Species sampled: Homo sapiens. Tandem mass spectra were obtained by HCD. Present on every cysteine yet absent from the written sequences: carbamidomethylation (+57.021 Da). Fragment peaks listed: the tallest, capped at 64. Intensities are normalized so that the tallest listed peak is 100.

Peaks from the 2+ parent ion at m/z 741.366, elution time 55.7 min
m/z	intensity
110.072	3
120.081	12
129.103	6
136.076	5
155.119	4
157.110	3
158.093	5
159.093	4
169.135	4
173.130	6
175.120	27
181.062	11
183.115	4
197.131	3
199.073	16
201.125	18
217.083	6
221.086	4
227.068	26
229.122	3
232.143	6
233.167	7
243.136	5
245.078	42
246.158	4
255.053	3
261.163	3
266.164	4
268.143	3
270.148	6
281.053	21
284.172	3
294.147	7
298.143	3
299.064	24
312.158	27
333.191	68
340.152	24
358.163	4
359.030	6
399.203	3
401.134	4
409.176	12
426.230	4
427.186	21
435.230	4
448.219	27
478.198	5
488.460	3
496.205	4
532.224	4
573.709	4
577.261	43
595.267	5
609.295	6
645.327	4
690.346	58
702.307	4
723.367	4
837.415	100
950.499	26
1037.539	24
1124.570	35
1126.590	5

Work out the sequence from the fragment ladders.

Precursor m/z = 741.366, charge = 2+, neutral mass = 1480.717 Da.

y-ion ladder, read starting at the C-terminus, from H2O plus a proton (19.018):
y1 175.120: +156.102 = R
y2 246.158: +71.038 = A
y3 333.191: +87.033 = S
y4 448.219: +115.028 = D
y5 577.261: +129.042 = E
y6 690.346: +113.085 = L/I
y7 837.415: +147.069 = F
y8 950.499: +113.084 = L/I
y9 1037.539: +87.040 = S
y10 1124.570: +87.031 = S
From the last y ion to the whole peptide (MH+): 357.15 = a gap that this step does not resolve

The b ladder begins at 1.007 (a proton) and is read from the N-terminus:
b2 245.078: +244.071 = a gap that may be D + E, or M(+15.99) + P (this step gives no order)
b3 358.163: +113.085 = L/I
b5 532.224: +174.061 = possibly S + S

From these steps alone: <gap 244.071>LSSLFLEDSAR. Read L as L or I.

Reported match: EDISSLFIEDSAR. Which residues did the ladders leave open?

244.071 = ED (calculated 244.070)
Total: 1480.705 Da calculated, 1480.717 Da from the precursor.

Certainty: very strong, 99%
Annotation: y1 at 175.120, y2 at 246.158, y3 at 333.191, y4 at 448.219, y5 at 577.261, y6 at 690.346, y7 at 837.415, y8 at 950.499, y9 at 1037.539, y10 at 1124.570, b2 at 245.078, b3 at 358.163, b5 at 532.224, y1-18 at 157.110, y1-17 at 158.093, b2-18 at 227.068, b3-18 at 340.152, b4-18 at 427.186, a2 at 217.083, internal IS-28 at 173.130, internal IS-18 at 183.115, internal IS at 201.125, internal DI at 229.122, internal LF-28 at 233.167, internal IE at 243.136, internal LF at 261.163, immonium F at 120.081